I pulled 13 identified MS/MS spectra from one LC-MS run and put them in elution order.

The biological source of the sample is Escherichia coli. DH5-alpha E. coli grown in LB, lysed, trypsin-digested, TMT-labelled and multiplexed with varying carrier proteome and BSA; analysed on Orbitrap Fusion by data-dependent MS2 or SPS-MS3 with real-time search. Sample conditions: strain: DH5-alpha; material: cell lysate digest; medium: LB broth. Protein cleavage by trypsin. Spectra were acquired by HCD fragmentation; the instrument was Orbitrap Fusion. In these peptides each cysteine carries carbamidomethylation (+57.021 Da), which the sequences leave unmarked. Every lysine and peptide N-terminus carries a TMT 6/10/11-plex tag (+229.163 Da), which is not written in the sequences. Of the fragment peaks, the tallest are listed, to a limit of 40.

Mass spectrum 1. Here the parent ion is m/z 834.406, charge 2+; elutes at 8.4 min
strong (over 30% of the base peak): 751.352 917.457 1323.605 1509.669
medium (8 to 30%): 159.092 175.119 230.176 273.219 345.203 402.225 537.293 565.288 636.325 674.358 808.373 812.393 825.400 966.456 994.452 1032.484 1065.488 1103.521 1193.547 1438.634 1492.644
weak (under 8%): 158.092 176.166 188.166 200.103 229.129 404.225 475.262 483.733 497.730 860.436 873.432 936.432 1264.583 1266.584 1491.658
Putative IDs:
  DGYADGWAQAGTAR: 99%
Modified residues: only the fixed ones
Matched intensity: 74%
Bond coverage: 11 of 13
Residues whose order the peaks leave open: G11-A13
Assignments:
ion	m/z
y1-NH3	158.092
Imm-W	159.092
y1	175.119
internal AQ	200.103
y2-NH3	229.129
b1	345.203
b2	402.225
y4	404.225
y5	475.262
a3	537.293
b3	565.288
b4	636.325
y7	674.358
b5	751.352
b6	808.373
parent-H2O++	825.400
y8	860.436
y9	917.457
a7	966.456
b7	994.452
y10	1032.484
b8	1065.488
y11	1103.521
b9	1193.547
b10	1264.583
y12	1266.584
y13	1323.605

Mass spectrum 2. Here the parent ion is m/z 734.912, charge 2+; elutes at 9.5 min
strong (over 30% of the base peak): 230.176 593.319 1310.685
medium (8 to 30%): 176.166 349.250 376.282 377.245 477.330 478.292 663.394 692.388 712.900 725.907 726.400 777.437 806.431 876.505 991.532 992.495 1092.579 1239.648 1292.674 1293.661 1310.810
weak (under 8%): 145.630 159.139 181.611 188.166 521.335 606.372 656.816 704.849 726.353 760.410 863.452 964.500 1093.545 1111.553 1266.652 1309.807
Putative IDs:
  FTDVNGETK: 99%
Modified residues: only the fixed ones
Matched intensity: 51%
Bond coverage: 8 of 8
Residues whose order the peaks leave open: none
Assignments:
ion	m/z
a1	349.250
y1	376.282
b1	377.245
y2	477.330
b2	478.292
b3	593.319
y3	606.372
y4	663.394
b4	692.388
parent-H2O++	725.907
parent-NH3++	726.400
y5-NH3	760.410
y5	777.437
b5	806.431
b6	863.452
y6	876.505
a7	964.500
y7	991.532
b7	992.495
y8	1092.579
b8	1093.545

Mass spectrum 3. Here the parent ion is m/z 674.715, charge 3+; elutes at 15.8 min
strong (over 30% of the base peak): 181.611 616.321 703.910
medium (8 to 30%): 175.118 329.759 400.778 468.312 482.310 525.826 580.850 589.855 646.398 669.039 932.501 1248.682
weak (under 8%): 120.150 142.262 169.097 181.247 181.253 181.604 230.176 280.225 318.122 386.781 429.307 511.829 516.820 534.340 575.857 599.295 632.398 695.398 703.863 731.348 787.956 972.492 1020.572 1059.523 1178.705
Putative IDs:
  KVNYSQIDPALCR: 99%
Modified residues: only the fixed ones
Matched intensity: 66%
Bond coverage: 8 of 12
Residues whose order the peaks leave open: K1-N3, P9-A10, L11-C12
Assignments:
ion	m/z
internal PA	169.097
y1	175.118
y2-NH3	318.122
b3++	400.778
b4++	482.310
b5-H2O++	516.820
b5++	525.826
b6-H2O++	580.850
b6++	589.855
y5-NH3	599.295
y5	616.321
b7++	646.398
parent-NH3+++	669.039
b8-NH3++	695.398
b8++	703.910
y6	731.348
b10++	787.956
y8	972.492
y9	1059.523
b6	1178.705

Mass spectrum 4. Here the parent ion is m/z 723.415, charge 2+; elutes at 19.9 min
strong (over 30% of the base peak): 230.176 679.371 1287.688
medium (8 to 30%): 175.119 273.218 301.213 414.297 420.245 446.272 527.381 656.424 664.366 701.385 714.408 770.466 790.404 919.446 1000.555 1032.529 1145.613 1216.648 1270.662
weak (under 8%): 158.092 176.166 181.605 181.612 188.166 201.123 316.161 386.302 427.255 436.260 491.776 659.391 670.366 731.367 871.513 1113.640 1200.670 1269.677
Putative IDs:
  ALLENTELSAR: 99%
Modified residues: only the fixed ones
Matched intensity: 44%
Bond coverage: 10 of 10
Residues whose order the peaks leave open: none
Assignments:
ion	m/z
y1-NH3	158.092
y1	175.119
internal LS	201.123
b1	301.213
y3-NH3	316.161
a2	386.302
b2	414.297
y4	446.272
b3	527.381
b4	656.424
parent-H2O++	714.408
b5	770.466
y7	790.404
b6	871.513
y8	919.446
b7	1000.555
y9	1032.529
b8	1113.640
y10	1145.613
b9	1200.670

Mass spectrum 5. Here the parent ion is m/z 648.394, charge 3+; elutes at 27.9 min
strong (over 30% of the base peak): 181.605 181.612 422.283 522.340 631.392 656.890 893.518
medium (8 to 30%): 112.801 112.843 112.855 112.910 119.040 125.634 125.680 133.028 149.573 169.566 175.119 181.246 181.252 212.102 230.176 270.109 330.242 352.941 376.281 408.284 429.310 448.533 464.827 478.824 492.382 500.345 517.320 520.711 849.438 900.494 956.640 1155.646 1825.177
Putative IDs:
  KAGQLSPGDPVLFR: 90%
Modified residues: only the fixed ones
Matched intensity: 40%
Bond coverage: 5 of 13
Residues whose order the peaks leave open: K1-Q4, P7-D9, P10-F13
Assignments:
ion	m/z
y1	175.119
internal PGD	270.109
b4++	422.283
b5++	478.824
y4-NH3	517.320
b6++	522.340
y5	631.392
b9++	656.890
y8	900.494
b5	956.640

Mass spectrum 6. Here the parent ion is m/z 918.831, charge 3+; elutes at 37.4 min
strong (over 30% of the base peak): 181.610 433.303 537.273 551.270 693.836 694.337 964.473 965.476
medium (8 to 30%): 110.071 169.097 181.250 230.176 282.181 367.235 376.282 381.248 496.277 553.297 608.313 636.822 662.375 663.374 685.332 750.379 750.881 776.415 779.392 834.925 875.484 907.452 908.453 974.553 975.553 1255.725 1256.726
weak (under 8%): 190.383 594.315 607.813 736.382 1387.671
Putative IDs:
  HEGPEGAGHLGDLPALVVNNDGK: 99%
Modified residues: only the fixed ones
Matched intensity: 61%
Bond coverage: 16 of 22
Residues whose order the peaks leave open: P4-E5, G6-A7, G11-D12, P14-L16, N20-D21
Assignments:
ion	m/z
Imm-H	110.071
internal PA	169.097
internal LPA	282.181
b1	367.235
y1	376.282
y2	433.303
b2	496.277
b9++	551.270
b3	553.297
b10++	607.813
y4	662.375
b12++	693.836
b12++ M+1	694.337
b13++	750.379
b13++ M+1	750.881
y5	776.415
b5	779.392
y6	875.484
b7	907.452
b8	964.473
b8 M+1	965.476
y7	974.553
y10	1255.725

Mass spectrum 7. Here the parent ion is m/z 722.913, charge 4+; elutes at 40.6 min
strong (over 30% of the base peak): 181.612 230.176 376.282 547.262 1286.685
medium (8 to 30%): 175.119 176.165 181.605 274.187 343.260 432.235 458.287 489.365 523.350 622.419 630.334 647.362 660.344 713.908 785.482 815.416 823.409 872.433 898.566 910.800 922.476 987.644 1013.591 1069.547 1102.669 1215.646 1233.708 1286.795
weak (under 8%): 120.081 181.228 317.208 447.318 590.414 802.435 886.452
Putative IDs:
  GDIDANAFQHKPYLDQQLK: 90%
Modified residues: only the fixed ones
Matched intensity: 12%
Bond coverage: 6 of 18
Residues whose order the peaks leave open: G1-D4, A5-N6, F8-K11, P12-Q17
Assignments:
ion	m/z
Imm-F	120.081
y1	376.282
y2	489.365
b4	630.334
b6	815.416
b7	886.452
y8	1233.708

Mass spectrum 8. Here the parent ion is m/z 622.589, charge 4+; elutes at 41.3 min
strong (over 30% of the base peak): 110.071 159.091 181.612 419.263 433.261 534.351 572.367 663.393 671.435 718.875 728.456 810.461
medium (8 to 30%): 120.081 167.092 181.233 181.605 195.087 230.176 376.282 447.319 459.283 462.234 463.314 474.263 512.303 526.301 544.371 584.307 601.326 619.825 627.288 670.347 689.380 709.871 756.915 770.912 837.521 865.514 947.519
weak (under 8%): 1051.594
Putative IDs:
  GATIVGHWPTAGYHFEASK: 99%
Modified residues: only the fixed ones
Matched intensity: 81%
Bond coverage: 16 of 18
Residues whose order the peaks leave open: G1-T3
Assignments:
ion	m/z
Imm-H	110.071
Imm-F	120.081
Imm-W	159.091
internal GH-CO	167.092
internal GH	195.087
y1	376.282
b7++	433.261
b3	459.283
y2	463.314
y6++	474.263
b8++	526.301
y3	534.351
a4	544.371
b4	572.367
y8++	584.307
y9++	619.825
internal PTAGYH	627.288
y4	663.393
y10++	670.347
b5	671.435
b12++	689.380
y11-H2O++	709.871
y11++	718.875
b6	728.456
b13++	770.912
y5	810.461
a7	837.521
b7	865.514
y6	947.519
b8	1051.594

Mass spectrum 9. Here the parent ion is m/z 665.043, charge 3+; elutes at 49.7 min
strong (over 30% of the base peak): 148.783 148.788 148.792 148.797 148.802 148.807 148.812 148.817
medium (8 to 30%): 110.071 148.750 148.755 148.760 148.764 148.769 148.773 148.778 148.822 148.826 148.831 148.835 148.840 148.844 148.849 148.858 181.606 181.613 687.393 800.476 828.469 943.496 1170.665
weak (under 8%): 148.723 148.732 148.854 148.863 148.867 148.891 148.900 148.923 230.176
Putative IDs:
  LQTDLHIDGNLQQLR: 90%
Modified residues: only the fixed ones
Matched intensity: 10%
Bond coverage: 4 of 14
Residues whose order the peaks leave open: L1-D4, H6-I7, G9-R15
Assignments:
ion	m/z
Imm-H	110.071
b4	687.393
b5	800.476
y7	828.469
y8	943.496

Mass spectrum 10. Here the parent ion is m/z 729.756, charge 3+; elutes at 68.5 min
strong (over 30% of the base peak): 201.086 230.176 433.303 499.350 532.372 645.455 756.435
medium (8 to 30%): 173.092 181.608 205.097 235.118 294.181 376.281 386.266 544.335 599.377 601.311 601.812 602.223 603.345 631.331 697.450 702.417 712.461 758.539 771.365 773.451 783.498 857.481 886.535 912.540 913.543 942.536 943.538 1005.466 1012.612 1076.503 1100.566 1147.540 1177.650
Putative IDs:
  NAALLAEVPHSVPAVTVNR: 90%
Modified residues: only the fixed ones
Matched intensity: 17%
Bond coverage: 6 of 18
Residues whose order the peaks leave open: N1-L4, V8-H10, S11-V12, P13-R19
Assignments:
ion	m/z
b4	599.377
b5	712.461
y7	756.435
b6	783.498
b7	912.540
b7 M+1	913.543
y9	942.536
y9 M+1	943.538

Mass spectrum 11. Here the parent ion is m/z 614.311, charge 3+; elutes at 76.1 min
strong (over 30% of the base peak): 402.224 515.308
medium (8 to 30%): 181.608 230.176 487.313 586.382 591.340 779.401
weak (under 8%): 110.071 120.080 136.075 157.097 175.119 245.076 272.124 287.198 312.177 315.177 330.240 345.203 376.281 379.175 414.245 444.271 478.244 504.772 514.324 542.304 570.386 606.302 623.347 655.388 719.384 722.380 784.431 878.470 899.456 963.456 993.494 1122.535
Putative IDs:
  DVFMGVDELQVGM[+15.9949]R: 99%
Modified residues: oxidation on M13
Matched intensity: 27%
Bond coverage: 12 of 13
Residues whose order the peaks leave open: G12-M13
Assignments:
ion	m/z
Imm-F	120.080
y1	175.119
y3-CH4SO	315.177
b1	345.203
y3	379.175
y4-CH4SO	414.245
b2	444.271
y4	478.244
y5-CH4SO	542.304
b3	591.340
y5	606.302
y6-CH4SO	655.388
y6	719.384
b4	722.380
b5	779.401
y7-CH4SO	784.431
b6	878.470
y8-CH4SO	899.456
y8	963.456
b7	993.494
b8	1122.535

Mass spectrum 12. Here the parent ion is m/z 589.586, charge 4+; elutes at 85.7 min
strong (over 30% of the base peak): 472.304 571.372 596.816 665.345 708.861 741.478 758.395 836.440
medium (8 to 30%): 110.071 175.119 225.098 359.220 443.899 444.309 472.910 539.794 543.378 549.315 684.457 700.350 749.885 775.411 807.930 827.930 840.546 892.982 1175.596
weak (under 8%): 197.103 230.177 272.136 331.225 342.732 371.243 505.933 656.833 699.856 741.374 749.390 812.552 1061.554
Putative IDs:
  ELVLGVVSHNFRPEFINR: 99%
Modified residues: only the fixed ones
Matched intensity: 71%
Bond coverage: 11 of 17
Residues whose order the peaks leave open: E1-V3, F11-R12, P13-E14, F15-N17
Assignments:
ion	m/z
Imm-H	110.071
y1	175.119
internal SH-CO	197.103
internal SH	225.098
y2-NH3	272.136
y10+++	443.899
y11+++	472.910
y12+++	505.933
y8++	539.794
y4	549.315
y9++	596.816
y10-NH3++	656.833
y10++	665.345
b4	684.457
y11-H2O++	699.856
y11-NH3++	700.350
y11++	708.861
b5	741.478
y12-H2O++	749.390
y12-NH3++	749.885
y12++	758.395
y6	775.411
y13++	807.930
y14-NH3++	827.930
y14++	836.440
b6	840.546
y15++	892.982
y8-NH3	1061.554
y9-NH3	1175.596

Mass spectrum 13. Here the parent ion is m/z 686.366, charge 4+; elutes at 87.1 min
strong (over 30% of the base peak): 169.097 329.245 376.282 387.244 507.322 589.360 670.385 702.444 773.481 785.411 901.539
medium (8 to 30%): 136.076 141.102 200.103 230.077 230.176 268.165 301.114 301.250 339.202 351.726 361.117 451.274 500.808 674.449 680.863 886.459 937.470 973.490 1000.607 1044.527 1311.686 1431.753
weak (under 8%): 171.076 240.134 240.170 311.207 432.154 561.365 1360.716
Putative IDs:
  VPYIAQVMNDAPAVASTDYMK: 99%
Modified residues: only the fixed ones
Matched intensity: 84%
Bond coverage: 15 of 20
Residues whose order the peaks leave open: P2-Y3, M8-D10, P12-V14
Assignments:
ion	m/z
Imm-Y	136.076
internal AP-CO	141.102
internal AP	169.097
internal AQ	200.103
internal ND	230.077
internal APA	240.134
internal PAV	268.165
internal NDA	301.114
a1	301.250
b1	329.245
internal APAV	339.202
internal MND	361.117
y1	376.282
internal MNDA	432.154
y2	507.322
a3	561.365
b3	589.360
y3	670.385
a4	674.449
b4	702.444
b5	773.481
y4	785.411
y5	886.459
b6	901.539
y6	973.490
b7	1000.607
y7	1044.527
y10	1311.686
b10	1360.716
b11	1431.753